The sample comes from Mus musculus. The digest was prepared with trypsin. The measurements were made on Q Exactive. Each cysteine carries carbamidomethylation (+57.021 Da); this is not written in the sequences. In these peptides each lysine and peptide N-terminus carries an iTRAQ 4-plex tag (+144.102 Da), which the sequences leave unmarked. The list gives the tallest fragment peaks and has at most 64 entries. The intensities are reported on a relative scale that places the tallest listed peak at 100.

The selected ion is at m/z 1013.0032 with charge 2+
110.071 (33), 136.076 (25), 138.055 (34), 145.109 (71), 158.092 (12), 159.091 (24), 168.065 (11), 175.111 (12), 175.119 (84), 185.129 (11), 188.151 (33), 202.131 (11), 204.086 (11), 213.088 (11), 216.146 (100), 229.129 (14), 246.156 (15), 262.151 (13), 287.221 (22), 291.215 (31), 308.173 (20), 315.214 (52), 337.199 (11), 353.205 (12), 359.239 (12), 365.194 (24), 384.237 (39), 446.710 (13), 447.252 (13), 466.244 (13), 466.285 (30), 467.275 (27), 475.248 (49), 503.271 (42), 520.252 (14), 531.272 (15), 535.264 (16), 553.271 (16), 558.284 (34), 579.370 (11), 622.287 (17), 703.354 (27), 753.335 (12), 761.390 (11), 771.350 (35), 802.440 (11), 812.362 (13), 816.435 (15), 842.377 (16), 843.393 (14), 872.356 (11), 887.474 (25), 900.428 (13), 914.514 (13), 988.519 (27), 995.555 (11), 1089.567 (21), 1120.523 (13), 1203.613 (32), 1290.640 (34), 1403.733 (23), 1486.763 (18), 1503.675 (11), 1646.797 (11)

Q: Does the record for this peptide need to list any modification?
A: Yes, as follows: oxidation on M4.

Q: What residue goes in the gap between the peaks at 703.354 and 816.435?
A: Here the gap is 113.081, a match for leucine or isoleucine (L/I) with its residue mass of 113.084.

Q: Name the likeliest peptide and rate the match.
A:
#1 AVCM[Oxidation]LSNTTAIAEAWAR	high, 99%

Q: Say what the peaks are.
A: 175.119 = y1+ | 246.156 = y2+ | 503.271 = y4+ | 703.354 = y6+ | 816.435 = y7+ | 887.474 = y8+ | 988.519 = y9+ | 1089.567 = y10+ | 1203.613 = y11+ | 1290.640 = y12+ | 1403.733 = y13+ | 216.146 = b1+ | 315.214 = b2+ | 475.248 = b3+ | 622.287 = b4+ | 158.092 = y1-NH3+ | 229.129 = y2-NH3+ | 1486.763 = y14-CH4SO+ | 1646.797 = y15-CH4SO+ | 558.284 = b4-CH4SO+ | 1120.523 = b9-H2O+ | 188.151 = a1+ | 287.221 = a2+ | 447.252 = a3+ | 185.129 = int AI | 159.091 = Imm-W | 145.109 = cleaved tag